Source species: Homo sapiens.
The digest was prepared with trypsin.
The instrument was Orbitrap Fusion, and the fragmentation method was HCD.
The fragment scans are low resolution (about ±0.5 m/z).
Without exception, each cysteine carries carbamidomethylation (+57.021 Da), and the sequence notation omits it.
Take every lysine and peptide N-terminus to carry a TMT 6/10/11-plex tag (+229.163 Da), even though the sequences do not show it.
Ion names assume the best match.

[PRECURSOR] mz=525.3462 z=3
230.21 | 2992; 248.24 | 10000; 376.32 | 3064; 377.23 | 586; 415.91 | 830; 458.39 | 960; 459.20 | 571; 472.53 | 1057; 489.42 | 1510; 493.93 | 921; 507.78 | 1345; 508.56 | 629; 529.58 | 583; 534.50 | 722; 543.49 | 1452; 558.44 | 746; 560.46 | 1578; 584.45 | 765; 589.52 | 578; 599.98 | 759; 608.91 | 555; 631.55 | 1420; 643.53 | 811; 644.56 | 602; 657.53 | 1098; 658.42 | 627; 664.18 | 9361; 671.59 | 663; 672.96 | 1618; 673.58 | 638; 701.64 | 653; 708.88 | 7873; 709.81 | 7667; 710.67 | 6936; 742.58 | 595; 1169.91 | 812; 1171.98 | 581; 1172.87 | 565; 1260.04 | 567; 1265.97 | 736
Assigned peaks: 376.32 -> y1, 560.46 -> y3, 489.42 -> y2, 543.49 -> b6++, 507.78 -> b5++, 657.53 -> b4, 599.98 -> b7++, 534.50 -> b6-H2O++, 377.23 -> y1 iso1
Hits: {"DALQKALK": "90%"}
Elemental formula: C63[13C]12H131N14[15N]3O18
Calculated mass: 1573.0172 Da
Precursor mass error: -0.2 ppm
Backbone bonds with an ion: 4 of 7
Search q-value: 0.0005
Protein: Delta-1-pyrroline-5-carboxylate dehydrogenase, mitochondrial (ALDH4A1, P30038)
Residues: 48-55
Neutral mass: 1573.017 Da
Stretches of unproven order: D1-Q4